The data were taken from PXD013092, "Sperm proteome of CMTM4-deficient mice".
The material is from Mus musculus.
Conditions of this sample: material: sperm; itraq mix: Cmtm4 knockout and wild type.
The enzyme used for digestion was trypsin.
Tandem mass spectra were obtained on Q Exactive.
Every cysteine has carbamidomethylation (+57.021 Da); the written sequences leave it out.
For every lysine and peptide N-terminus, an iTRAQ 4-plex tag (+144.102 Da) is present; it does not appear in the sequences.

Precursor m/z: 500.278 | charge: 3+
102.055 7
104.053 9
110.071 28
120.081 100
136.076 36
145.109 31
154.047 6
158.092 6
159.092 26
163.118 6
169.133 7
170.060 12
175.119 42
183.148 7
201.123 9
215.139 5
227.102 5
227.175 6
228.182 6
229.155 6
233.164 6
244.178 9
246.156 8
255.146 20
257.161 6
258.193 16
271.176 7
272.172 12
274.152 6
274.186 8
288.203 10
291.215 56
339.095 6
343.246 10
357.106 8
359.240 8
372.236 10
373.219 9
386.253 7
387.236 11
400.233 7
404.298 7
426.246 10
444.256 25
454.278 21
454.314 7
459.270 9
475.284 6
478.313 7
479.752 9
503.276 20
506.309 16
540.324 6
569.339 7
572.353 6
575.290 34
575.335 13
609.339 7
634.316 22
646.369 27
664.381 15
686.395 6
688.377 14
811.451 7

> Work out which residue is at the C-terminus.
R = arginine.

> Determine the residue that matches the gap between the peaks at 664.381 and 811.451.
The residue matching the gap of 147.070 is phenylalanine (F), residue mass 147.068.

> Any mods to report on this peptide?
Negative.

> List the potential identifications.
- VVYSAFLMATPR (0.99)

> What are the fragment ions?
ion	m/z
immonium M	104.053
immonium F	120.081
immonium Y	136.076
tag ion	145.109
y(1)-NH3	158.092
y(1)	175.119
b(1)	244.178
y(2)-NH3	255.146
y(2)	272.172
b(2)	343.246
y(3)	373.219
y(4)-H2O	426.246
y(4)	444.256
a(3)	478.313
b(3)	506.309
b(4)-H2O	575.335
b(5)-H2O	646.369
b(5)	664.381
y(6)	688.377
b(6)	811.451

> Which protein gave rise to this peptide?
116 kDa U5 small nuclear ribonucleoprotein component (Eftud2, O08810), residues 814 to 825.

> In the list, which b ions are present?
b1, b2, b3, b5 and b6.

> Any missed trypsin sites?
No site was missed.